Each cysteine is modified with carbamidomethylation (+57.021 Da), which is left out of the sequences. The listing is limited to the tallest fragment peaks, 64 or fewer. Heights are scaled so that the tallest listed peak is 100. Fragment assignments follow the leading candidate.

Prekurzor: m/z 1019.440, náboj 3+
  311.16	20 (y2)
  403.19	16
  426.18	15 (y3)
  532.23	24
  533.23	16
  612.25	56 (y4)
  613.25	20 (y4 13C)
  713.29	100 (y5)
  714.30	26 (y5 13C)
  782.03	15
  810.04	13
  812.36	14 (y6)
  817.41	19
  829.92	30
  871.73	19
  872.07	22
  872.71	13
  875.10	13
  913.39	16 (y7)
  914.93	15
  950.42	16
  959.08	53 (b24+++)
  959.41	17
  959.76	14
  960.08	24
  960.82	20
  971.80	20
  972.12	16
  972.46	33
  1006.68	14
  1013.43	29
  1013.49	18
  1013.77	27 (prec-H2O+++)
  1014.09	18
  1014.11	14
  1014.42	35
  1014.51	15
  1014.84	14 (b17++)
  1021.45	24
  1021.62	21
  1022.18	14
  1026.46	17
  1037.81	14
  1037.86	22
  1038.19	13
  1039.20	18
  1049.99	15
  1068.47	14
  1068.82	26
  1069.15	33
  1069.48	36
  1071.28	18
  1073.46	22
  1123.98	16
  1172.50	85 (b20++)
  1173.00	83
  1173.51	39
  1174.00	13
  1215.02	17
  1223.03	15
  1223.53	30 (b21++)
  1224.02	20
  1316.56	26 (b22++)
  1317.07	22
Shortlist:
1. AM[+15.9949]QEAKQQFVEYDKNSDDTVTWDEY	90%
Modified residues: oxidation on M2
Elemental formula: C132H190N32O50S
Calculated monoisotopic mass: 3055.3029 Da
Intensity explained: 32%
Bonds covered: 8 of 24
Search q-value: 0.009
From protein: Reticulocalbin-2 (RCN2, Q14257)
Taxon: Homo sapiens
Precursor neutral mass: 3055.298 Da
Order not shown by the fragments: A1-D17

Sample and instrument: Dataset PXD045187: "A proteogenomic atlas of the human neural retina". The biological source of the sample is Homo sapiens. Conditions of this sample: material: neural retina; clinical group: healthy (no visual impairment). enzyme=chymotrypsin. Instrument of acquisition: timsTOF Pro 2. Fragment m/z values are accurate only to about 0.5.